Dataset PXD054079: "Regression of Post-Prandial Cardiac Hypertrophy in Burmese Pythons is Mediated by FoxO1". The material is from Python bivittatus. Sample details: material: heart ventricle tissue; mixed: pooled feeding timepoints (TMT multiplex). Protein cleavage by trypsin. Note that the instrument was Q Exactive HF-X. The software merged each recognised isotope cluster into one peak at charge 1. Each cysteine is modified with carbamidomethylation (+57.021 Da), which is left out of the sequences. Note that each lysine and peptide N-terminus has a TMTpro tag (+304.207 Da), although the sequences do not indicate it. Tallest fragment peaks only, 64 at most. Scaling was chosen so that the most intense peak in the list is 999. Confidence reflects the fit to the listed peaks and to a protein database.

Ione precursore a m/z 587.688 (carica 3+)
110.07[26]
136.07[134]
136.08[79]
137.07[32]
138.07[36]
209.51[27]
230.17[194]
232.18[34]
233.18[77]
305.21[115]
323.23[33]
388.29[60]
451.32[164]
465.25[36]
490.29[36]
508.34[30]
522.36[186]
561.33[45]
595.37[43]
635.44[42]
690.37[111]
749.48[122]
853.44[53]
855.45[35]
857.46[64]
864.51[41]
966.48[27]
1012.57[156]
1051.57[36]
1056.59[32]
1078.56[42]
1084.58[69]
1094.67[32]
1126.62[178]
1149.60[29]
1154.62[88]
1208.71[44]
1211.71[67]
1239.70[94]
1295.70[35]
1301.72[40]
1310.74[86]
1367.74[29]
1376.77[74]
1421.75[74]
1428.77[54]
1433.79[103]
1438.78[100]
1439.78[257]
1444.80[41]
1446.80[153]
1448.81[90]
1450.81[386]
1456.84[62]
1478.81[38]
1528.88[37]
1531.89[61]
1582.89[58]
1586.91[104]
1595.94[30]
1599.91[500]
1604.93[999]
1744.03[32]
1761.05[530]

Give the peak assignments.
y1 (451.32); y2 (522.36); y3 (635.44); y4 (749.48); y5 (864.51); b1 (465.25); b3 (1012.57); b4 (1126.62); b5 (1239.70); b6 (1310.74); a5 (1211.71); precursor (1761.05); intact tag (305.21)

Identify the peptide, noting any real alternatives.
CKDNIAK (99%)

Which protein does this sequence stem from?
Poly [ADP-ribose] polymerase 1-like (LOC103049436, A0A9F5IQ25), residues 24 to 30.

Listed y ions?
y1, y2, y3, y4 and y5.

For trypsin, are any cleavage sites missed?
The sequence shows 1: after K2.